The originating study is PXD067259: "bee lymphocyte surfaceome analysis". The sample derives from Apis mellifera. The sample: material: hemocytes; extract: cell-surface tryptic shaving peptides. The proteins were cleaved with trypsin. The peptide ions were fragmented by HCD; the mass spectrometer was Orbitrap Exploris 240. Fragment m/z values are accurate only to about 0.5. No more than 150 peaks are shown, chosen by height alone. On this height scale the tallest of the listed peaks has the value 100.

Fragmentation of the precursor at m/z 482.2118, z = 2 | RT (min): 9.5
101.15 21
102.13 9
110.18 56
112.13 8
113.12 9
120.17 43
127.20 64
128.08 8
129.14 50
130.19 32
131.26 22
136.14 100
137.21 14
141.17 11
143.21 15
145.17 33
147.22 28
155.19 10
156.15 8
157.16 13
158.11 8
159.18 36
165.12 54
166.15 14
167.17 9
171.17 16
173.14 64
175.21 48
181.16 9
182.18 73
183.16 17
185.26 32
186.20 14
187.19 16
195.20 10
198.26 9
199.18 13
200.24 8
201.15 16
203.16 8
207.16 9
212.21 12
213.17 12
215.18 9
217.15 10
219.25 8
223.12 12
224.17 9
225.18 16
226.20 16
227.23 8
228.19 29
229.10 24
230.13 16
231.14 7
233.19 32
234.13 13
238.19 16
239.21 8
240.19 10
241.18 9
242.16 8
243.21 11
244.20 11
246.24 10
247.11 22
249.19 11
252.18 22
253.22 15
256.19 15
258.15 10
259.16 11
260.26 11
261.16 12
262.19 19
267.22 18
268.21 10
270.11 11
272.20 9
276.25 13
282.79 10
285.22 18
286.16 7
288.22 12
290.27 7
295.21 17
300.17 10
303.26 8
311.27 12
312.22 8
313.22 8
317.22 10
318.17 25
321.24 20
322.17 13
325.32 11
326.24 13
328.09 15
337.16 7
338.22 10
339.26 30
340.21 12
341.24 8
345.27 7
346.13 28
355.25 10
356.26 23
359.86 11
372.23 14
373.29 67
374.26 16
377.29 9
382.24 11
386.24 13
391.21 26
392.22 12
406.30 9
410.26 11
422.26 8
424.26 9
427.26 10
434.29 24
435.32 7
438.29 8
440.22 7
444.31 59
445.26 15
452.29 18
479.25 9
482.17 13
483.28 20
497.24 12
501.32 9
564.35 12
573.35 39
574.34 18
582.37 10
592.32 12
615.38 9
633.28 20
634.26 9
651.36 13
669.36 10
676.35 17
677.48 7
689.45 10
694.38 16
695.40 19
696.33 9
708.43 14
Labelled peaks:
y1: 182.18
y2: 295.21
y3: 382.24
y6: 633.28
b2: 173.14
a2: 145.17
imm(H): 110.18
imm(Y): 136.14
y6 M+1: 634.26
Candidates: {"GDGTGGHSIY": 0.99}
Chemical formula: C40H58N12O16
Bond coverage: 5 of 9
From protein: Peptidyl-prolyl cis-trans isomerase (Ppib, A0A7M6UEA8)
Protein positions: 96-105
Taxon: Apis mellifera